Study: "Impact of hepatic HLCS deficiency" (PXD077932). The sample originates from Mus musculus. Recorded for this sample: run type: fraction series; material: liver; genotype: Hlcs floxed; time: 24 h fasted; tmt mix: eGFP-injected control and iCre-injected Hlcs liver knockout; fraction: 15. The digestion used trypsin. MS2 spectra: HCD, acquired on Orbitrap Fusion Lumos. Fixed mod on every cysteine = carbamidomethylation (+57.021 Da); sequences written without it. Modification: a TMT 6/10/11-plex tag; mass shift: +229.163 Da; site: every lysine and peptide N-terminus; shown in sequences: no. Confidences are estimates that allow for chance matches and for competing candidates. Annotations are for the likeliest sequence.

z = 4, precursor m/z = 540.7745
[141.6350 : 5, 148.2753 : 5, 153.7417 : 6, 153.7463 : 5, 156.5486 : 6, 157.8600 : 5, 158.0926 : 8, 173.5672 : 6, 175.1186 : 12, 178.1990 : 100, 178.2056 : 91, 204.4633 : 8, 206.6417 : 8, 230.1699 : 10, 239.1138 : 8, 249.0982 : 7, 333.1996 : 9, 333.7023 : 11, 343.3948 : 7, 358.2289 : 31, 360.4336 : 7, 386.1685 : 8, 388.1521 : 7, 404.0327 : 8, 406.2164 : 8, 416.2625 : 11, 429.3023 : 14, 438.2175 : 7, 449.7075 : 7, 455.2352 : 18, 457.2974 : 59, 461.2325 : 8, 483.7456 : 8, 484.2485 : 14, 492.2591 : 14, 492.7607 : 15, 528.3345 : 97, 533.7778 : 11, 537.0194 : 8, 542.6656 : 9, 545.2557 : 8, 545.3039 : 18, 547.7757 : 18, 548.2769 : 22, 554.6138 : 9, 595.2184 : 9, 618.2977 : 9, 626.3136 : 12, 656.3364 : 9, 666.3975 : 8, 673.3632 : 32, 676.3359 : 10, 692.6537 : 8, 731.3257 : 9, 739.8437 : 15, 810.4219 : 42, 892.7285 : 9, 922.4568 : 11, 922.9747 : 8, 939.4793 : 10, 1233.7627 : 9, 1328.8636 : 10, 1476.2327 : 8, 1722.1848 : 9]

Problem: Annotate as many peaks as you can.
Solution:
175.1186	y1
416.2625	y3
545.3039	y4
673.3632	y5
810.4219	y6
533.7778	y8 2+
626.3136	y10 2+
358.2289	b1
457.2974	b2
528.3345	b3
333.1996	b4 2+
455.2352	b6 2+
483.7456	b7 2+
547.7757	b8 2+
158.0926	y1-NH3
656.3364	y5-NH3
461.2325	y7-NH3 2+
429.3023	a2
386.1685	internal-QEQ
230.1699	intact tag
548.2769	b8 2+ M+1

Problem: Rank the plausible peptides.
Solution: QVAHEDGQQQHQEQLR (99%)

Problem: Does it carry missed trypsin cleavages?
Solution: Missed sites: 0.

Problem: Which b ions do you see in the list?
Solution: b1, b2, b3, b4, b6, b7 and b8.

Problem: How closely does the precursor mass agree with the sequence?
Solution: The deviation from the calculated m/z of 540.7740 is +0.8 ppm.